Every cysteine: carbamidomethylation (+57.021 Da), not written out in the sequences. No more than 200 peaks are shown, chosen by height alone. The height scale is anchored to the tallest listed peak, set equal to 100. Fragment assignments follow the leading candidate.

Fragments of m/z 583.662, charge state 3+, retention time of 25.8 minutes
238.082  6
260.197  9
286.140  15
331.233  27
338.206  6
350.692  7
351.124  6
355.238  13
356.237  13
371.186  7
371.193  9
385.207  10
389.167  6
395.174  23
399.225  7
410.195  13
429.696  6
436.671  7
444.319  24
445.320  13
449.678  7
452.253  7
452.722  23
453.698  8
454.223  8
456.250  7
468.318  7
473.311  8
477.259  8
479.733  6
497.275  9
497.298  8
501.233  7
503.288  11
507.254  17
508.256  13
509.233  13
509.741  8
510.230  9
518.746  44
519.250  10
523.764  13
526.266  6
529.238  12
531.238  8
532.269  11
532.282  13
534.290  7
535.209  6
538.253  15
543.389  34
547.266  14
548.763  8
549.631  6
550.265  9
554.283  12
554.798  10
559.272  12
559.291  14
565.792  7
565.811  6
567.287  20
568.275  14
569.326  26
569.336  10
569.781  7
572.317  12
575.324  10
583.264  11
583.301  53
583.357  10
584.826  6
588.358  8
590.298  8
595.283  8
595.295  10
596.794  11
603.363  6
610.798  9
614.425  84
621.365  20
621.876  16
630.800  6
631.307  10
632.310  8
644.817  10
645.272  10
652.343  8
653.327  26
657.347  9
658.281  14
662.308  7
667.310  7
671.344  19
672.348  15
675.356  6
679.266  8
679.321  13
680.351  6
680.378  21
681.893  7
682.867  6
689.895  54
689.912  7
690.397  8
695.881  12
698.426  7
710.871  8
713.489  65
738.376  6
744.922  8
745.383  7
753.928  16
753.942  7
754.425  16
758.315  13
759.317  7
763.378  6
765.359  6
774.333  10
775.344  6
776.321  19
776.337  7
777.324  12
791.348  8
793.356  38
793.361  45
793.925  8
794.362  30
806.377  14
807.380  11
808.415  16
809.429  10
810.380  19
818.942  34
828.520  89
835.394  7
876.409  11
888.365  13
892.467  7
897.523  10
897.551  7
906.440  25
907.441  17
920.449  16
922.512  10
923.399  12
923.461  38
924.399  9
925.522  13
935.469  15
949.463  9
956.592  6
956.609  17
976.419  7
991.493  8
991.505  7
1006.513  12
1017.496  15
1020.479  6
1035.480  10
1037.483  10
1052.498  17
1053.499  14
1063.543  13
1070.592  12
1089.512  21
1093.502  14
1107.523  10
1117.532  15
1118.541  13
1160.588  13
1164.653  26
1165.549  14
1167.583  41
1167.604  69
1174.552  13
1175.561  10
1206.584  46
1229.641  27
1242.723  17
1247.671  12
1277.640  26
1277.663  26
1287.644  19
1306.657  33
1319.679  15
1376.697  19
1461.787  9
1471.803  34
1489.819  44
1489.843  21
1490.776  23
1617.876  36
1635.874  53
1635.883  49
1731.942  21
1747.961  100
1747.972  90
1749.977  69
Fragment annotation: 260.197 y2; 331.233 y3; 444.319 y4; 543.389 y5; 614.425 y6; 713.489 y7; 828.520 y8; 956.609 y9; 621.365 y12++; 689.895 y13++; 753.928 y14++; 1635.883 y15; 371.193 b3; 679.321 b6; 793.361 b7; 518.746 b9++; 568.275 b10++; 1206.584 b11; 653.327 b12++; 745.383 b14++; 1489.819 y14-NH3; 744.922 y14-H2O++; 1617.876 y15-H2O; 809.429 y15-H2O++; 547.266 b5-H2O; 776.321 b7-NH3; 452.722 b8-NH3++; 509.741 b9-H2O++; 510.230 b9-NH3++; 1117.532 b10-H2O; 559.272 b10-H2O++; 595.295 b11-NH3++; 1287.644 b12-H2O; 644.817 b12-NH3++; 286.140 internal DVA; 385.207 internal DVAV; 445.320 y4 M+1; 519.250 b9++ M+1; 690.397 y13++ M+1; 754.425 y14++ M+1; 777.324 b7-NH3 M+1; 794.362 b7 M+1; 1118.541 b10-H2O M+1
Sequence: IEQHGNNKDVAVIAIK
Chance of being right: 99%
Modifications: none
Elemental formula: C76H129N23O24
Calculated monoisotopic mass: 1747.9581 Da
Share of listed intensity explained: 32%
Protein's organism: Chryseobacterium nematophagum
Neutral mass: 1747.964 Da
Order taken from the database: G5-N6, I15-K16

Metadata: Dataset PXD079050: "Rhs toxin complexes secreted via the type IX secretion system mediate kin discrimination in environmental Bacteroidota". organism=Chryseobacterium nematophagum. Experimental condition: material: culture supernatant (secreted proteins); time: overnight culture; extract: TCA precipitation. Proteolysis: trypsin. Instrument: timsTOF HT.